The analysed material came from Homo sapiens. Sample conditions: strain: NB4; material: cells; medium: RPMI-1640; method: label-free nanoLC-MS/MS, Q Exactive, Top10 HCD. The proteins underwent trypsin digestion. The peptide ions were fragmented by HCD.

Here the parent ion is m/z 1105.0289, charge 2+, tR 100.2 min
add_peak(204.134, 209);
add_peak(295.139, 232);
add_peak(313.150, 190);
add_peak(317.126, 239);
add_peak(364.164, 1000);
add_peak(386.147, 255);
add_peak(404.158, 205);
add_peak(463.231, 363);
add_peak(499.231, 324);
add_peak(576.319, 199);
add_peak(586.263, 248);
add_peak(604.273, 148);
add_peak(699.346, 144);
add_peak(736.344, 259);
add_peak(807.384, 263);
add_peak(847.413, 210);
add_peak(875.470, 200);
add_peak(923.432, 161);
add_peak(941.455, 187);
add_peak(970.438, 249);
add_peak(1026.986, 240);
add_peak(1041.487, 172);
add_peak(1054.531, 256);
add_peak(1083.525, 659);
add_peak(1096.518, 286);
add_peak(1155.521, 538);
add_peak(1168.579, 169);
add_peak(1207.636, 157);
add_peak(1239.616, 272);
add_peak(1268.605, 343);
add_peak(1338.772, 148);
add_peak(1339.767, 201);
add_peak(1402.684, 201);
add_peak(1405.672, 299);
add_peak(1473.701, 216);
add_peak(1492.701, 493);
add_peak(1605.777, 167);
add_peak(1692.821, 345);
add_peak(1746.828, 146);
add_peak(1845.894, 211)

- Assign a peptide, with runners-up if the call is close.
  [+43.0058]-LC[+57.0215]SISLSHINAYAC[+57.0215]LVC[+57.0215]GK 99%

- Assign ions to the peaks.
  364.164,y3+
1155.521,y10+
1492.701,y13+
463.231,y4+
1692.821,y15+
1268.605,y11+
499.231,b4-H2O+
1405.672,y12+
1096.518,p-NH3++
1239.616,b11+
807.384,y7+
736.344,y6+
1054.531,b9+
386.147,b3-H2O+
970.438,y8+
586.263,b5-H2O+
1026.986,y18++
317.126,b2+
1473.701,b13+
1845.894,b16+
204.134,y2+
404.158,b3+
1402.684,b12+
576.319,y5+
941.455,b8+
1041.487,y9+
1168.579,b10+
1605.777,y14+
923.432,b8-H2O+
604.273,b5+
1746.828,b15+
699.346,b6-H2O+

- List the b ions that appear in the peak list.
  b2, b3, b5, b8, b9, b10, b11, b12, b13, b15 and b16.

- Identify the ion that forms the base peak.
  mz=364.164; ion=y3+; description=the last 3 residues (CGK), charge 1+

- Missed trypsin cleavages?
  Missed sites: 0.